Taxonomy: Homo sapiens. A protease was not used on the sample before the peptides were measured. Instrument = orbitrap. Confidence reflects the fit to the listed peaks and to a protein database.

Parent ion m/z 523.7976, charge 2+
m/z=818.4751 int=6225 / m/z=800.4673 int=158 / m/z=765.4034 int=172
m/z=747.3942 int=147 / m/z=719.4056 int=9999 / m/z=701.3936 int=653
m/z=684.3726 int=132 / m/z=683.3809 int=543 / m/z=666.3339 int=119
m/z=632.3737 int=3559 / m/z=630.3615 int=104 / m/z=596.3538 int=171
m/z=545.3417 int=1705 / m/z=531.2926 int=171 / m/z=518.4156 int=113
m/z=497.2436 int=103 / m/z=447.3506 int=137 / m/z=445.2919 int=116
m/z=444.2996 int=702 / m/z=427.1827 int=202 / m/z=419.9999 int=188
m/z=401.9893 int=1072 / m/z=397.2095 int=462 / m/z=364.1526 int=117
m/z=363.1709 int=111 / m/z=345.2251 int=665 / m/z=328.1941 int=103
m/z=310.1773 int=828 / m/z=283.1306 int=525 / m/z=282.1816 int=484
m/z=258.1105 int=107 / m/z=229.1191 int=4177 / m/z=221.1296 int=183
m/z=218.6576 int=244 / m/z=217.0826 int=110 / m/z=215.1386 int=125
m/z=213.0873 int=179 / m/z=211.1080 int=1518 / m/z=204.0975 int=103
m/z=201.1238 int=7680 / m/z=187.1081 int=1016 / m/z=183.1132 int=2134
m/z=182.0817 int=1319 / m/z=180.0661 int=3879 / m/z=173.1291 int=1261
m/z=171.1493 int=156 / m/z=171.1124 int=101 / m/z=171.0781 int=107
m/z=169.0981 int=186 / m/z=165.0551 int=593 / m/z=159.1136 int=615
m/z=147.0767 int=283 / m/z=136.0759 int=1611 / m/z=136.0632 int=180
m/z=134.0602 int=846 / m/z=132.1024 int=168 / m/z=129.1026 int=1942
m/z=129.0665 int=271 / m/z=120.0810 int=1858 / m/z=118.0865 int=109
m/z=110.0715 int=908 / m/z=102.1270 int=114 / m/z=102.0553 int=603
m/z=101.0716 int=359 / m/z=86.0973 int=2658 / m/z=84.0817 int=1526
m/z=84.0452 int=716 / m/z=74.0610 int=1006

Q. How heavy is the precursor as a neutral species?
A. A neutral mass of 1045.581 Da follows from (m/z − 1.00728) × 2.

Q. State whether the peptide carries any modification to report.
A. No, there is none to report.

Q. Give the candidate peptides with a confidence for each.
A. EVVSSTVRAV
ID confidence: 99%

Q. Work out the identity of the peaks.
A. y7 at 719.4056 | a2 at 201.1238 | y8 at 818.4751 | b2 at 229.1191 | y6 at 632.3737 | y5 at 545.3417 | b2-H2O at 211.1080 | int VS at 187.1081 | immonium T at 74.0610 | b3-H2O at 310.1773 | immonium E-H2O at 84.0452 | y3 at 345.2251 | y7-H2O at 701.3936 | int VS-CO at 159.1136 | a1 at 102.0553 | b4-H2O at 397.2095 | int VS-H2O at 169.0981 | y8-H2O at 800.4673 | y1 at 118.0865 | y2-H2O at 171.1124

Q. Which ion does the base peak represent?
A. Peak at m/z 719.4056, assigned y7: the last 7 residues (SSTVRAV), charge 1+.

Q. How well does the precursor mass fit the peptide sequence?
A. The calculated m/z is 523.7957, so the error is +3.7 ppm.

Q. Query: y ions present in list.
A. y1, y3, y5, y6, y7 and y8.